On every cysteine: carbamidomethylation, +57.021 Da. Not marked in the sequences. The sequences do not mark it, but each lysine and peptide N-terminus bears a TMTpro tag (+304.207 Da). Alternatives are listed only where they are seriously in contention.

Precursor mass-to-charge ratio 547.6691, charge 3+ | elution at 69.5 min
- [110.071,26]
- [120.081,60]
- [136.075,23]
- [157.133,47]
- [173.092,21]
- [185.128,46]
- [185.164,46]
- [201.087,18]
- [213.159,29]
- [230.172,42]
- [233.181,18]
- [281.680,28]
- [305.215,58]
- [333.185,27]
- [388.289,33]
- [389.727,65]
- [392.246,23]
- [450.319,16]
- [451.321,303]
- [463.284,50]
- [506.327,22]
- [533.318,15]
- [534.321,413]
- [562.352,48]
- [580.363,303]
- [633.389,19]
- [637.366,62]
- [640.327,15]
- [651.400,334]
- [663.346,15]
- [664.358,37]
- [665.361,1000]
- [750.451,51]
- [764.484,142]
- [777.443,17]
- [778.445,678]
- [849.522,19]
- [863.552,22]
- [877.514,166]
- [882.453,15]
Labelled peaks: y1+ 451.321, y2+ 580.363, y3+ 651.400, y4+ 764.484, y5+ 863.552, b1+ 392.246, b2+ 463.284, b3+ 534.321, b4+ 665.361, b5+ 778.445, b6+ 877.514, y2-H2O+ 562.352, y2-H2O++ 281.680, y3-H2O+ 633.389, a3+ 506.327, a4+ 637.366, a5+ 750.451, a6+ 849.522, internal-LA-CO 157.133, internal-AE-CO 173.092, internal-LA 185.128, internal-LV-CO 185.164, internal-AE 201.087, internal-LV 213.159, whole tag 305.215
Possible sequences:
1. SAAMLVLAEK (0.99)
Modified residues: only the fixed ones; Molecular formula: C61[13C]14H131N13[15N]4O20S; Calculated mass: 1639.9828 Da; Precursor error: +1.6 ppm; Bond coverage: 9 of 9; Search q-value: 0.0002; Organism: Homo sapiens; Observed mass: 1639.985 Da

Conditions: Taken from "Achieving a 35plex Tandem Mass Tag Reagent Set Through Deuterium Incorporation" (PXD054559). Sample from Homo sapiens. The digest was prepared with trypsin. Fragment ions were generated by HCD.